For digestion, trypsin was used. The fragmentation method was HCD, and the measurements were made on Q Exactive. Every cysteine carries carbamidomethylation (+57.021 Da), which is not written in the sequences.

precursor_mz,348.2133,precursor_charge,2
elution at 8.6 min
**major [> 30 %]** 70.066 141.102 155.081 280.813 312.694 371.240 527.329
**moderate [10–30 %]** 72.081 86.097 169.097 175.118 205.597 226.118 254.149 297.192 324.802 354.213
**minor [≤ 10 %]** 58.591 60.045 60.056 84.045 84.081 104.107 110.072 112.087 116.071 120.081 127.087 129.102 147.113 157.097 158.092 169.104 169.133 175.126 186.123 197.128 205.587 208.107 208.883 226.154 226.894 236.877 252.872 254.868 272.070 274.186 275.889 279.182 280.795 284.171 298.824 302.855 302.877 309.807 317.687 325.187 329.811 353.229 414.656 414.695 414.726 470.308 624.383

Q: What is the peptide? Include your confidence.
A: APGVPVR
Reliability: confident

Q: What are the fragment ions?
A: {"y(1)": 175.118, "y(2)": 274.186, "y(3)": 371.240, "y(4)": 470.308, "y(5)": 527.329, "y(6)": 624.383, "y(6)++": 312.694, "b(2)": 169.097, "b(3)": 226.118, "b(4)": 325.187, "y(1)-NH3": 158.092, "y(3)-H2O": 353.229, "y(3)-NH3": 354.213, "b(3)-H2O": 208.107, "a(2)": 141.102, "a(4)": 297.192, "int PG-CO": 127.087, "int GV-CO": 129.102, "int PG": 155.081, "int GV": 157.097, "int VP-CO": 169.133, "int VP": 197.128, "int PGV": 254.149, "immonium P": 70.066, "immonium V": 72.081, "immonium R-NH3": 112.087}

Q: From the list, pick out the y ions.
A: y1, y2, y3, y4, y5 and y6.

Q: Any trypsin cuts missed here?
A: Missed cleavages: none.

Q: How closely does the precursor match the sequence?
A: The error is -0.8 ppm relative to the theoretical m/z of 348.2136.